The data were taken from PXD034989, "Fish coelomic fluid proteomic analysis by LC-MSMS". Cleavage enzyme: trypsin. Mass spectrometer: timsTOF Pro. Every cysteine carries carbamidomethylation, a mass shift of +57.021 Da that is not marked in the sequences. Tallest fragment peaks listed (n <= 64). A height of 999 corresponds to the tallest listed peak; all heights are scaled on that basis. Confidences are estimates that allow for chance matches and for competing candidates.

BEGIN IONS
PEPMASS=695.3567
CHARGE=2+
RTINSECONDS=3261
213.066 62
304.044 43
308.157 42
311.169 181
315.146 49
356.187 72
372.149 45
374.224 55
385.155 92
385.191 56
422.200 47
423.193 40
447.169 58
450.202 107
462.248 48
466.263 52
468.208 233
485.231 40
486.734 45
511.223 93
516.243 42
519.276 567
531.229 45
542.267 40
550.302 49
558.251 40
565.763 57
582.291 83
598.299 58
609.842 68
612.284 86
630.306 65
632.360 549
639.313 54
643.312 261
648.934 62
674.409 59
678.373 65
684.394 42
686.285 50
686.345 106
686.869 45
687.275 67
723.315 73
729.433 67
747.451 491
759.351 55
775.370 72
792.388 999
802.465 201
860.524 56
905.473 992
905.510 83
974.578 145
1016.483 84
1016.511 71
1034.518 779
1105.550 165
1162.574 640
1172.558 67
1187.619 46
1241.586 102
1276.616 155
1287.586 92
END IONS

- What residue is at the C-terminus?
  Lysine, i.e. K.

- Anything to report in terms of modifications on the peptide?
  The answer is no.

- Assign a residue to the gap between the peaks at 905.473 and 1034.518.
  A difference of 129.045 is observed; it matches glutamate (E), residue mass 129.043.

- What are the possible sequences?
  LNGAEICIGDSLK - very strong

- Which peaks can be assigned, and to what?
  462.25 (y(4)), 519.28 (y(5)), 632.36 (y(6)), 792.39 (y(7)), 905.47 (y(8)), 1034.52 (y(9)), 1105.55 (y(10)), 1162.57 (y(11)), 1276.62 (y(12)), 356.19 (b(4)), 485.23 (b(5)), 775.37 (y(7)-NH3), 1016.51 (y(9)-H2O), 630.31 (y(12)-NH3(2+)), 468.21 (b(5)-NH3), 686.35 (prec-H2O(2+)), 372.15 (internal NGAE), 516.24 (internal EICI)

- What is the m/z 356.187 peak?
  Identity of m/z 356.187: b(4) - the first 4 residues (LNGA), charge 1+.

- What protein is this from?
  Uncharacterized protein isoform X1 (LOC106581121, A0A1S3NSH8, Salmo salar), residues 254 to 266 (shared; other genes: 1).